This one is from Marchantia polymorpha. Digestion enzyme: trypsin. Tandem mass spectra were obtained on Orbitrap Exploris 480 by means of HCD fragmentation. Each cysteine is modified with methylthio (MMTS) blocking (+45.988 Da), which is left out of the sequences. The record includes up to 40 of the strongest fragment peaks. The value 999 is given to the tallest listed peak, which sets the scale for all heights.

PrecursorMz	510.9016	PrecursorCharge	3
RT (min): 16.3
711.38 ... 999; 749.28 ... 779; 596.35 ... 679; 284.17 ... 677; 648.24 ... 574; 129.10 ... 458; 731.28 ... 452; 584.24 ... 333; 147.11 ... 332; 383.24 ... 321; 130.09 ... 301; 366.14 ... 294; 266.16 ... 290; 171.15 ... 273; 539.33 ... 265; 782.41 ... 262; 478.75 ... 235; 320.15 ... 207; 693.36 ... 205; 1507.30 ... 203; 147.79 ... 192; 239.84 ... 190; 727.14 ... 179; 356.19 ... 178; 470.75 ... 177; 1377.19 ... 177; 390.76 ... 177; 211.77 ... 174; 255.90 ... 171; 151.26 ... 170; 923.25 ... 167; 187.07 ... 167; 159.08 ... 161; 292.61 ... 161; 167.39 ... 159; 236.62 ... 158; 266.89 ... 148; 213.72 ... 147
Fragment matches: 147.11 -> y_1+ +K, 284.17 -> y_2+ +H, 383.24 -> y_3+ +V, 539.33 -> y_5+ +GV, 596.35 -> y_6+ +G, 711.38 -> y_7+ +D, 356.19 -> y_7++, 782.41 -> y_8+ +A, 648.24 -> b_6+, 749.28 -> b_7+ +T, 129.10 -> y_1-H2O+, 130.09 -> y_1-NH3+, 266.16 -> y_2-H2O+, 693.36 -> y_7-H2O+, 584.24 -> b_6-CH4SO+, 731.28 -> b_7-H2O+, 366.14 -> b_7-H2O++, 159.08 -> internal GT, 187.07 -> internal AD
Top hit: M(ox)RGDDGTADGGVVHK (0.99)
Modifications: oxidation on M1
Calculated monoisotopic mass: 1529.6893 Da
Intensity explained: 69%
Specificity: one end was not made by the enzyme